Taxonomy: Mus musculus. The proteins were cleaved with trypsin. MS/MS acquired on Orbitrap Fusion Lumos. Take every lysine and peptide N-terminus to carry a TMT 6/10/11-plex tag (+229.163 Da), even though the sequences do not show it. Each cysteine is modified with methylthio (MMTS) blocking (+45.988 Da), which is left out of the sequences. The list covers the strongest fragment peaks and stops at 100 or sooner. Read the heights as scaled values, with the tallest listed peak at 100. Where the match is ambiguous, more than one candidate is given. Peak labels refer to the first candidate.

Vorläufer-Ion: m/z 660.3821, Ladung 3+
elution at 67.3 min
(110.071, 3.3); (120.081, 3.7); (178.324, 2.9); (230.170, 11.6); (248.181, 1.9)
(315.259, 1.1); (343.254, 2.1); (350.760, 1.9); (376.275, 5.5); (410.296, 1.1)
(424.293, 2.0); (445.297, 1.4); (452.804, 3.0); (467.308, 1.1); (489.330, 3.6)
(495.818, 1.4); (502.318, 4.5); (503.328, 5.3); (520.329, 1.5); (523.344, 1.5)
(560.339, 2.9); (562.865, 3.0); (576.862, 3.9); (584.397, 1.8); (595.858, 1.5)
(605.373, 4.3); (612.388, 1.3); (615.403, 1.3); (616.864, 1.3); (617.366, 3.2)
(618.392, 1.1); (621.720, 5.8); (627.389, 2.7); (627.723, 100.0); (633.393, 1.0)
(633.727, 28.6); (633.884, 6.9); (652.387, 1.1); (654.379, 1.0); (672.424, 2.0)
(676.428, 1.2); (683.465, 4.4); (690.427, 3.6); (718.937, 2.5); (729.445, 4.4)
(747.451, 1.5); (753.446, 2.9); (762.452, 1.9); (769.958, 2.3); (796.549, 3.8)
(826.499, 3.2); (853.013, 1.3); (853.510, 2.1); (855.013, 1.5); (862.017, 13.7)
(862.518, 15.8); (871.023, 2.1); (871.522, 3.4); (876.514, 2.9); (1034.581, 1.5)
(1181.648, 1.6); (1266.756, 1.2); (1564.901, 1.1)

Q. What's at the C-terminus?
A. That is lysine (K).

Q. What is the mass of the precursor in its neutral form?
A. With 1.00728 as the proton mass, (m/z − 1.00728) × 3 = 1978.124 Da.

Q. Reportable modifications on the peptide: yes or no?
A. Yes. On the peptide: phosphorylation on S11.

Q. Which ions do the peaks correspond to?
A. 376.275 = y1 +K; 343.254 = b1 +L; 350.760 = b2 2+ +K; 424.293 = b3 2+ +F; 452.804 = b4 2+ +G; 503.328 = b5 2+ +T; 576.862 = b6 2+ +F; 605.373 = b7 2+ +G; 1266.756 = b8 +G; 633.884 = b8 2+; 690.427 = b9 2+ +L; 718.937 = b10 2+ +G; 445.297 = y2-H3PO4; 502.318 = y3-H3PO4; 615.403 = y4-H3PO4; 672.424 = y5-H3PO4; 729.445 = y6-H3PO4; 876.514 = y7-H3PO4; 1034.581 = y9-H3PO4; 1181.648 = y10-H3PO4; 769.958 = y11-H3PO4 2+; 753.446 = b11-H3PO4 2+; 315.259 = a1; 627.723 = parent-H3PO4 3+; 654.379 = parent-H2O 3+; 120.081 = immonium F; 230.170 = intact tag

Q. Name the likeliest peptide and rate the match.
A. LKFGTFGGLGS[Phospho]K (secure)